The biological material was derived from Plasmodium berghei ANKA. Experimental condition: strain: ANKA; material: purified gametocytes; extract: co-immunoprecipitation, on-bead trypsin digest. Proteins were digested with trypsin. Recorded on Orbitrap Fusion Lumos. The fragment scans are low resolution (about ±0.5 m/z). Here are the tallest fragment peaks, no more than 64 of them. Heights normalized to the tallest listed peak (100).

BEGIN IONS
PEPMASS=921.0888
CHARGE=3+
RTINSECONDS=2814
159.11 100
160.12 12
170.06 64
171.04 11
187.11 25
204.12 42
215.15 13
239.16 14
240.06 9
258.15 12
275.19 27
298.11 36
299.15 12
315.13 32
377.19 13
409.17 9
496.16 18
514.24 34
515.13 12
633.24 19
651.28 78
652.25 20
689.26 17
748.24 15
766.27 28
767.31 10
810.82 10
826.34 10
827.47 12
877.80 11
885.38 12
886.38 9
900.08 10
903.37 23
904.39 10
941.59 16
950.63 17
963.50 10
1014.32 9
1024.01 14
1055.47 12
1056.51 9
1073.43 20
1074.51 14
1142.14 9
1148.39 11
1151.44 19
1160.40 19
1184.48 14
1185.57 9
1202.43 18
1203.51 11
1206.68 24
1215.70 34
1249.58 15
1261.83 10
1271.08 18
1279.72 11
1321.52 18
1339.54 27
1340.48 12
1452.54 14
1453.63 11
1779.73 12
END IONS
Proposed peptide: WQQGNTFTC[Carbamidomethyl]SVLHEGLHN[Deamidated]HHTEK
Probability correct: 98%
Alternative assignments: -
Chemical formula: C119H173N37O38S
Calculated mass: 2760.2463 Da
Error: -0.6 ppm
Explained intensity: 57%
Bond coverage: 14 of 22
Neutral mass: 2760.245 Da
Residues whose order the peaks leave open: W1-Q2, G4-T6, C9-V11, G15-L16, T21-K23
Interpreted peaks: 159.11 (immonium W), 298.11 (b2-NH3), 315.13 (b2), 377.19 (y3), 496.16 (y4-H2O), 514.24 (y4), 515.13 (y4 isotope), 633.24 (y5-H2O), 651.28 (y5), 652.25 (y5 isotope), 748.24 (y6-H2O), 766.27 (y6), 767.31 (y6 isotope), 885.38 (y7-H2O), 900.08 (y15++), 903.37 (y7), 904.39 (y7 isotope), 941.59 (y16-H2O++), 950.63 (y16++), 963.50 (b8), 1024.01 (y17++), 1055.47 (y9-H2O), 1056.51 (y9-H2O isotope), 1073.43 (y9), 1160.40 (y20++), 1202.43 (y10), 1203.51 (y10 isotope), 1321.52 (y11-H2O), 1339.54 (y11), 1340.48 (y11 isotope), 1452.54 (y12), 1453.63 (y12 isotope)